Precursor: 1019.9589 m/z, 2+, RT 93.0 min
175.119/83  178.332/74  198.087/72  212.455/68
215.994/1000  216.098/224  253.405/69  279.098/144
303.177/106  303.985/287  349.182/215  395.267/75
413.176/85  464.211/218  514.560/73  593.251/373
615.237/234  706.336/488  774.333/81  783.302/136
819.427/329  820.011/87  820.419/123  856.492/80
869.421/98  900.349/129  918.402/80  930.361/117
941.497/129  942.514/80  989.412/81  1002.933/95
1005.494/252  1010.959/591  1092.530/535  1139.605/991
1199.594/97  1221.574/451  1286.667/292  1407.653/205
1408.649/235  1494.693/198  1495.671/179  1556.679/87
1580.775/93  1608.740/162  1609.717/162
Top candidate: QSSQNSWESWLLEDSSR, 0.99
Modifications: none | Precursor error: +0.2 ppm | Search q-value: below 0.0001 | Protein's organism: Bos taurus | Neutral mass: 2037.903 Da | Order taken from the database: Q1-S2, S3-Q4
Peaks accounted for: 175.119 [y1], 349.182 [y3], 464.211 [y4], 593.251 [y5], 706.336 [y6], 819.427 [y7], 1005.494 [y8], 1092.530 [y9], 1221.574 [y10], 1407.653 [y11], 1494.693 [y12], 1608.740 [y13], 216.098 [b2], 198.087 [b2-H2O], 413.176 [b4-H2O], 615.237 [b6-NH3], 930.361 [b8-NH3], 1010.959 [p-H2O²⁺], 1408.649 [y11 M+1]

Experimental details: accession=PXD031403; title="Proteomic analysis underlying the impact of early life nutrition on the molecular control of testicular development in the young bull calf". The sample was sourced from Bos taurus. Conditions of this sample: material: testes parenchyma. The sample was digested using trypsin. How were the spectra acquired? On Q Exactive, using HCD.